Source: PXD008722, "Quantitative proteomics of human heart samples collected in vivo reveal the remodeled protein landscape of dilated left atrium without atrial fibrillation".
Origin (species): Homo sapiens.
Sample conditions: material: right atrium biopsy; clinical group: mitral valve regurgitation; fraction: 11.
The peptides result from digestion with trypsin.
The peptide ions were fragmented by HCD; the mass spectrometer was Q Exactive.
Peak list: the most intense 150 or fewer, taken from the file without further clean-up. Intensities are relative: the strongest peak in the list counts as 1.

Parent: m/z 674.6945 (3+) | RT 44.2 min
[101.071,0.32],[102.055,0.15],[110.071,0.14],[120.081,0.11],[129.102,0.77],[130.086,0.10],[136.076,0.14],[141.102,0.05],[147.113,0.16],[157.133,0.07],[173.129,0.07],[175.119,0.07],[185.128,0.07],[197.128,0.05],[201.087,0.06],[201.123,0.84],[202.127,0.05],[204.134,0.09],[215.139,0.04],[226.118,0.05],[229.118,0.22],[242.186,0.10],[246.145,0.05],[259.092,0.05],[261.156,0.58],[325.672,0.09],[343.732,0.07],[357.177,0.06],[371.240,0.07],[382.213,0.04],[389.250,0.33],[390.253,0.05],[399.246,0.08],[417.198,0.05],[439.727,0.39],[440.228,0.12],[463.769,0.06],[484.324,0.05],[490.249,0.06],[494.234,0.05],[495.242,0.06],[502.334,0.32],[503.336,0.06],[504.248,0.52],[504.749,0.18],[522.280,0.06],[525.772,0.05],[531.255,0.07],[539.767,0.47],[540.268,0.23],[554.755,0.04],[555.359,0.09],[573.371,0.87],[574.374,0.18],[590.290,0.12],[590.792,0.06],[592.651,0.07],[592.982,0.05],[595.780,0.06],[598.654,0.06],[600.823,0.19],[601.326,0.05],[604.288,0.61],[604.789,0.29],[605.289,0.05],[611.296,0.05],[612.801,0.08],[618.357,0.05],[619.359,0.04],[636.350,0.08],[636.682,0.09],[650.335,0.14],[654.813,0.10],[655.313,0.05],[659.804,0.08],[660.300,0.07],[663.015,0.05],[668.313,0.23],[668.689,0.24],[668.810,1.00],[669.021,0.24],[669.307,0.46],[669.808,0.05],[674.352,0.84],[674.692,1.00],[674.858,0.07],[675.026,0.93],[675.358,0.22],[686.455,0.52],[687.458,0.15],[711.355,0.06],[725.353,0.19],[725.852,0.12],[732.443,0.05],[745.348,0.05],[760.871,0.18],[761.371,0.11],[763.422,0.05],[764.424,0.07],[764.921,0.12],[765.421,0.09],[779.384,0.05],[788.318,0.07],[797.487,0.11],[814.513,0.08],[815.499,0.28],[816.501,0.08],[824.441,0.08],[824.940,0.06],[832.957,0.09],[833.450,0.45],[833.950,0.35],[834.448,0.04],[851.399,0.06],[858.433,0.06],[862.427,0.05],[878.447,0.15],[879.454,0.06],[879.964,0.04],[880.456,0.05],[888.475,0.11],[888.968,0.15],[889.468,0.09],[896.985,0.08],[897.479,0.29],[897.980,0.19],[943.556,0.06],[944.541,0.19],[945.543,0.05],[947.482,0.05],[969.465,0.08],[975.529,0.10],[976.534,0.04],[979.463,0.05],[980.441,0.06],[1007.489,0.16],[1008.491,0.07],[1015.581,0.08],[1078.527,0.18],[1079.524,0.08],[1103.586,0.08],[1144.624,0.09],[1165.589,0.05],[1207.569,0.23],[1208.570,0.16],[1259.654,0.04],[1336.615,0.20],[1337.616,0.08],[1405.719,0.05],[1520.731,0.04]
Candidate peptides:
  DLQHRLDEAEQ[+0.9840]LALKGGK: 0.50
  DLQHRLDEAEQ[+0.9840]IALKGGK: 0.50
These differ only by I and L, which have the same mass.
Explained peaks (best match):
mz,ion
101.071,immonium Q
102.055,immonium E
110.071,immonium H
129.102,y1-H2O+
130.086,y1-NH3+
147.113,y1+
157.133,int. LA-CO
185.128,int. LA
201.087,int. EA
201.123,a2+
202.127,a2+ M+1
204.134,y2+
229.118,b2+
242.186,int. LK
259.092,int. EQ[+0.9840]
261.156,y3+
325.672,b5++
343.732,y7++
357.177,b3+
371.240,y4-H2O+
382.213,b6++
389.250,y4+
390.253,y4+ M+1
439.727,b7++
440.228,b7++ M+1
463.769,y9-H2O++
494.234,b4+
495.242,b8-H2O++
502.334,y5+
503.336,y5+ M+1
504.248,b8++
504.749,b8++ M+1
522.280,int. HRLD
531.255,b9-NH3++
539.767,b9++
540.268,b9++ M+1
573.371,y6+
574.374,y6+ M+1
595.780,b10-NH3++
598.654,y16+++
604.288,b10++
604.789,b10++ M+1
605.289,b10++ M+2
636.350,y17+++
636.682,y17+++ M+1
650.335,b5+
659.804,b11-H2O++
660.300,b11-H2O++ M+1
668.689,p-H2O+++
668.810,b11++
669.021,p-H2O+++ M+1
669.307,b11++ M+1
669.808,b11++ M+2
674.692,p+++
675.026,p+++ M+1
675.358,p+++ M+2
686.455,y7+
687.458,y7+ M+1
725.353,b12++
725.852,b12++ M+1
760.871,b13++
761.371,b13++ M+1
763.422,b6+
764.921,y14++
765.421,y14++ M+1
815.499,y8+
816.501,y8+ M+1
824.441,y15-H2O++
824.940,y15-H2O++ M+1
833.450,y15++
833.950,y15++ M+1
834.448,y15++ M+2
878.447,b7+
879.454,b7+ M+1
880.456,b7+ M+2
888.475,y16-H2O++
888.968,y16-NH3++
889.468,y16-NH3++ M+1
897.479,y16++
897.980,y16++ M+1
944.541,y9+
945.543,y9+ M+1
1007.489,b8+
1008.491,b8+ M+1
1015.581,y10+
1078.527,b9+
1079.524,b9+ M+1
1144.624,y11+
1207.569,b10+
1208.570,b10+ M+1
1259.654,y12+
1336.615,b11+
1337.616,b11+ M+1
1520.731,b13+